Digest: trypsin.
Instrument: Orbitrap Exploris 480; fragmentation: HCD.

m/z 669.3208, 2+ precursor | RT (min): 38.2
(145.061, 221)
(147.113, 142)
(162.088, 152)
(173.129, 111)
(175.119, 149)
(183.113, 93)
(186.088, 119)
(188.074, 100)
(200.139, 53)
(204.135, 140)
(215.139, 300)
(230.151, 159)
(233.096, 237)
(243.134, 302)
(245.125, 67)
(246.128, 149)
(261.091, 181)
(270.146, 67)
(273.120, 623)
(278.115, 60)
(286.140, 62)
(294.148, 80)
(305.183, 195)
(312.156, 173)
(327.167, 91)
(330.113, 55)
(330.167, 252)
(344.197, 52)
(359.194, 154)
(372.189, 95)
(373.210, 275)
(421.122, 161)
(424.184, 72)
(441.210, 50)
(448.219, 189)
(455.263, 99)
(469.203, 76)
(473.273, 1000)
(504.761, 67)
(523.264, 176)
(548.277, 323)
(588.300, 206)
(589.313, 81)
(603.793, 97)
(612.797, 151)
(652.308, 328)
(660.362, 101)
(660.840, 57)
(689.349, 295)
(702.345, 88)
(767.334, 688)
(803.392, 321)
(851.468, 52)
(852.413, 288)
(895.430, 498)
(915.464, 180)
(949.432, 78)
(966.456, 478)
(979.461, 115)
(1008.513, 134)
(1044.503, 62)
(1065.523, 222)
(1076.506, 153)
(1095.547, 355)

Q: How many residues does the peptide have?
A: Number of residues: 13.

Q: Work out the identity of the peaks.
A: y5 = 473.27, b3 = 273.12, y9 = 966.46, y7 = 689.35, y8 = 852.41, y10 = 1065.52, b2 = 145.06, y6 = 588.30, y3 = 305.18, y4-NH3 = 359.19, y1 = 147.11, y2 = 204.14, y5-H2O = 455.26, b4 = 372.19, PATG internal = 327.17, y9-NH3 = 949.43, b5-NH3 = 469.20, a3 = 245.13, PAT internal = 270.15, y6-NH3++ = 286.14

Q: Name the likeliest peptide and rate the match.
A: SGQVNYTDPATGK - 0.99
Probable co-eluting peptide: LESLKDEGQYR/2 at m/z 669.34, with y1 = 175.12, b2 = 243.13, b3 = 330.17, y4 = 523.26, y5 = 652.31, y6 = 767.33, y7 = 895.43, y8 = 1008.51, y9 = 1095.55